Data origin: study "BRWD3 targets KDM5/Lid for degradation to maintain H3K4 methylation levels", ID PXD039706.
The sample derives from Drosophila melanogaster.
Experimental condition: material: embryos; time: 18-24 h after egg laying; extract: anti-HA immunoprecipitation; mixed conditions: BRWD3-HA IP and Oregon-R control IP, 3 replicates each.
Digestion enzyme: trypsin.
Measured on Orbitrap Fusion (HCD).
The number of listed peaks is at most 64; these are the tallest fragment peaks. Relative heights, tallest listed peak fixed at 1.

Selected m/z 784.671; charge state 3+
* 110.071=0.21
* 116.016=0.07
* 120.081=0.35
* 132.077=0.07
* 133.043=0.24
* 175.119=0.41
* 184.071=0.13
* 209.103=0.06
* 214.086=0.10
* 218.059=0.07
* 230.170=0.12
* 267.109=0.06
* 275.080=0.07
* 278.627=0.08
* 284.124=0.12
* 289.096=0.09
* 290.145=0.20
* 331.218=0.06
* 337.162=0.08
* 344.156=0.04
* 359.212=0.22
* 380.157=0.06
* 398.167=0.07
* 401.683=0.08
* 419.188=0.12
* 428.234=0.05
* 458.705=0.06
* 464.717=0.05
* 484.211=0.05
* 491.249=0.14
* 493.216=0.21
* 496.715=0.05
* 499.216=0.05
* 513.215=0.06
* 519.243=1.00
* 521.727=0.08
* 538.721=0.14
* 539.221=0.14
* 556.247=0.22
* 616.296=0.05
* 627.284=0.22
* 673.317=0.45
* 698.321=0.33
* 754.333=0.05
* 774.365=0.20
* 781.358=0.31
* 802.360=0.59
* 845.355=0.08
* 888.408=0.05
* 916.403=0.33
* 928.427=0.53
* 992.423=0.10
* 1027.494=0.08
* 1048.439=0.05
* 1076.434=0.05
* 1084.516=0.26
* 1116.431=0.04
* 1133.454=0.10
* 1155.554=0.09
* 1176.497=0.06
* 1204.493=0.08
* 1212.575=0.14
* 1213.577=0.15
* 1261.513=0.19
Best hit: (+229.16)-EC(+57.02)PGENC(+57.02)GAGVFM(+15.99)AAHEDR
Estimated confidence: 0.99
Modified residues: a TMT 6/10/11-plex tag on the N-terminus, carbamidomethylation on C2, carbamidomethylation on C7 and oxidation on M13
Intensity explained: 86%
Bonds covered: 18 of 18
Source protein: Ubiquitin-ribosomal protein eS31 fusion protein (RpS27A, P15357)
Species: Drosophila melanogaster
Ion assignments: imm. H 110.071, imm. F 120.081, imm. C(cam) 133.043, y1 175.119, int AH 209.103, int C(+57.02)G 218.059, cleaved tag 230.170, int HE 267.109, int NC(+57.02) 275.080, y4^2 278.627, int PGE 284.124, int C(+57.02)GA 289.096, y2 290.145, a1 331.218, b1 359.212, int PGEN 398.167, y3 419.188, y8-CH4SO^2 464.717, a2 491.249, y8^2 496.715, b2 519.243, y4-NH3 539.221, y4 556.247, b3 616.296, y5 627.284, b4 673.317, y6 698.321, a5 774.365, y7-CH4SO 781.358, b5 802.360, y7 845.355, a6 888.408, b6 916.403, y8-CH4SO 928.427, y8 992.423, y9-CH4SO 1027.494, a7 1048.439, b7 1076.434, y10-CH4SO 1084.516, b8-NH3 1116.431, b8 1133.454, y11-CH4SO 1155.554, p^2 1176.497, b9 1204.493, y12-CH4SO 1212.575, y12-CH4SO 13C 1213.577, b10 1261.513